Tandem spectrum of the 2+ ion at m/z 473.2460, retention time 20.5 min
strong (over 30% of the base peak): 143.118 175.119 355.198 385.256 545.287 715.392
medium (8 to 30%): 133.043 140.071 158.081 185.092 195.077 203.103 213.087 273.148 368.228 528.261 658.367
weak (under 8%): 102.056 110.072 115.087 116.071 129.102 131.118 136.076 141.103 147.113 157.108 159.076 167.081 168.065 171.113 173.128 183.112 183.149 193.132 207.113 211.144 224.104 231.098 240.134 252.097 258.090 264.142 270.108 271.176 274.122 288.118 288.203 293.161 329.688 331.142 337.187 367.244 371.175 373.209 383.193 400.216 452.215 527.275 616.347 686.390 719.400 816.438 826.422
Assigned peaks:
175.119	y1 +R
288.203	y2 +I
385.256	y3 +P
545.287	y4 +C[Carbamidomethyl]
273.148	y4²⁺
658.367	y5 +I
329.688	y5²⁺
715.392	y6 +G
816.438	y7 +T
231.098	b2 +ET
288.118	b3 +G
157.108	y1-H2O
271.176	y2-NH3
367.244	y3-H2O
368.228	y3-NH3
527.275	y4-H2O
528.261	y4-NH3
213.087	b2-H2O
270.108	b3-H2O
383.193	b4-H2O
102.056	a1
203.103	a2
143.118	internal GI-CO
159.076	internal TG
171.113	internal GI
183.149	internal PI-CO
211.144	internal PI
258.090	internal C[Carbamidomethyl]P
274.122	internal IC[Carbamidomethyl]
331.142	internal GIC[Carbamidomethyl]
371.175	internal IC[Carbamidomethyl]P
133.043	imm. C(cam)
Sequences that fit:
1) ETGIC[Carbamidomethyl]PIR: 99%
Mass error: +2.6 ppm
Matched intensity: 73%
Observed mass: 944.477 Da

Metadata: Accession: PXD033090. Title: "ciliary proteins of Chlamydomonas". Derived from Chlamydomonas reinhardtii. Recorded for this sample: strain: 21gr (CC-1690, mt+); genotype: wild type; material: cilia. The peptides come from proteins digested with trypsin. Data were collected with HCD fragmentation on Q Exactive HF.